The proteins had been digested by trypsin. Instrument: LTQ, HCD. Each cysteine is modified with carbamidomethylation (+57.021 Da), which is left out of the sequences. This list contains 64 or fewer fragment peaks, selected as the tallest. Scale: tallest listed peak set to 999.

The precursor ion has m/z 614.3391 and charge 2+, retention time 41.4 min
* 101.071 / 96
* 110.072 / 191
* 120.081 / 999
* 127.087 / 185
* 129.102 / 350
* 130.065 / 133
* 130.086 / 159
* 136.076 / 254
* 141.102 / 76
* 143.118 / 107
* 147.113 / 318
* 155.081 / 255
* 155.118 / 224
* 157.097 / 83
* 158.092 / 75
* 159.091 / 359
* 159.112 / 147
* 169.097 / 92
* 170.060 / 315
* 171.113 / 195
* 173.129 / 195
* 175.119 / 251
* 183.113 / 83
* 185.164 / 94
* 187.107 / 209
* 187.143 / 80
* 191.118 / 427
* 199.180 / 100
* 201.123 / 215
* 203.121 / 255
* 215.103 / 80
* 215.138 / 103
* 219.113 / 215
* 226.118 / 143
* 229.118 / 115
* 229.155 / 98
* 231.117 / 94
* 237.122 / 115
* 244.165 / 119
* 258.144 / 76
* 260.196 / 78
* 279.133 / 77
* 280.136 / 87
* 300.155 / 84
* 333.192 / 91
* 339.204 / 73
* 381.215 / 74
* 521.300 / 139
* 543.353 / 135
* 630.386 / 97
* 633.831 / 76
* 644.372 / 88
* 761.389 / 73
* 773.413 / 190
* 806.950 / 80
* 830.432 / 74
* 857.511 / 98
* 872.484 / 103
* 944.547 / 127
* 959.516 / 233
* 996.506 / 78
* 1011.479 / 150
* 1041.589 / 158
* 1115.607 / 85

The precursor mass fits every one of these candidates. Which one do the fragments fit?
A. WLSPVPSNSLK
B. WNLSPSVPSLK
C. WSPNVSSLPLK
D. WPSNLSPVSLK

Chosen: D (WPSNLSPVSLK). Matches (b and y ions) = 4 for A, 6 for B, 5 for C and 8 for D.

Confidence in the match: 99%
Labelled peaks: immonium W at 159.091, y1-H2O at 129.102, y1 at 147.113, y1-NH3 at 130.086, y10 at 1041.589, y10(2+) at 521.300, y5 at 543.353, y9 at 944.547, y8 at 857.511, y6 at 630.386, y2 at 260.196